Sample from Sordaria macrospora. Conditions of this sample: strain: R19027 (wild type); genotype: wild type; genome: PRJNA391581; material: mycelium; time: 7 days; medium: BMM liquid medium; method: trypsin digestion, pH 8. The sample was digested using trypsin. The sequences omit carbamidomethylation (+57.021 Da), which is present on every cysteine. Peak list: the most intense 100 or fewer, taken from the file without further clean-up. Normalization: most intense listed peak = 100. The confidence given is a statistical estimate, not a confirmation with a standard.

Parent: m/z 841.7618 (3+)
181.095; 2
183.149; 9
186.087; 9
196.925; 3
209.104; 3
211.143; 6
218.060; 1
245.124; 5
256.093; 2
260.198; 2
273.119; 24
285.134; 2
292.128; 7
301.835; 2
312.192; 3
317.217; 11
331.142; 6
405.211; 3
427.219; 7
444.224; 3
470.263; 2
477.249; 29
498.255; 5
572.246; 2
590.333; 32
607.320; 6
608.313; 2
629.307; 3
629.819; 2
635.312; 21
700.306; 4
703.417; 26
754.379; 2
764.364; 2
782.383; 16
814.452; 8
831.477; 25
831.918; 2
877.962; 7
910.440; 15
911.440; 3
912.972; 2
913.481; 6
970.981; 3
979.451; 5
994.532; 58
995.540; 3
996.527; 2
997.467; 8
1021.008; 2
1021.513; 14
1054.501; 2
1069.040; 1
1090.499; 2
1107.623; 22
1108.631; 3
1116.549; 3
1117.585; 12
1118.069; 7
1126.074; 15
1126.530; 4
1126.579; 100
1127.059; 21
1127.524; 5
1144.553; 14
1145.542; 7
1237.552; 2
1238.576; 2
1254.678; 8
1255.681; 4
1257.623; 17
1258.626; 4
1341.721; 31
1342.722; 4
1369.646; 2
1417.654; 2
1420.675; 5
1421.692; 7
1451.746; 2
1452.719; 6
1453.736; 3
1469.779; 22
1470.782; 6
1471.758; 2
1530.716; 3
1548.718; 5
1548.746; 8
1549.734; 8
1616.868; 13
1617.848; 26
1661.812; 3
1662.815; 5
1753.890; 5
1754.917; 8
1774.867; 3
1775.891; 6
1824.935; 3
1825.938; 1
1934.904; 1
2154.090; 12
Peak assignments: y8 (994.532), y5 (590.333), y11 (1341.721), y4 (477.249), y6 (703.417), y7 (831.477), b3 (273.119), y9 (1107.623), y12 (1469.779), int(PLTDAH) (635.312), y19(2+) (1126.074), y13 (1616.868), y18 (2154.090), y19-NH3(2+) (1117.585), y3 (317.217), int(GQ) (186.087), int(PL-CO) (183.149), y10 (1254.678), y7-NH3 (814.452), int(YQ) (292.128), int(PLTD) (427.219), int(LCG) (331.142), y12 isotope (1470.782), int(PL) (211.143), a3 (245.124), int(PLTDA) (498.255), y14 (1753.890), b13-NH3(2+) (700.306), y11 isotope (1342.722), y10 isotope (1255.681), y15 (1824.935), int(IYQ) (405.211), y8 isotope (995.540), int(ILCG) (444.224), int(AH) (209.104), int(PLT) (312.192), y9 isotope (1108.631), y2 (260.198), b3-NH3 (256.093), int(HF) (285.134), y15(2+) (912.972), y17(2+) (1021.008), y12-H2O (1451.746), b10 (1054.501), int(CG) (218.060), y18-NH3(2+) (1069.040), y15 isotope (1825.938)
Peptide: SGQPLTDAHFQSFIYQILCGLK
How sure: 0.99
PTMs: only the fixed ones
Monoisotopic mass: 2522.2628 Da
Error: +0.3 ppm
Bond coverage: 17 of 21
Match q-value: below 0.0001
From protein: Mitogen-activated protein kinase (mak1, A0A8S8ZXR9)
Residues: 117-138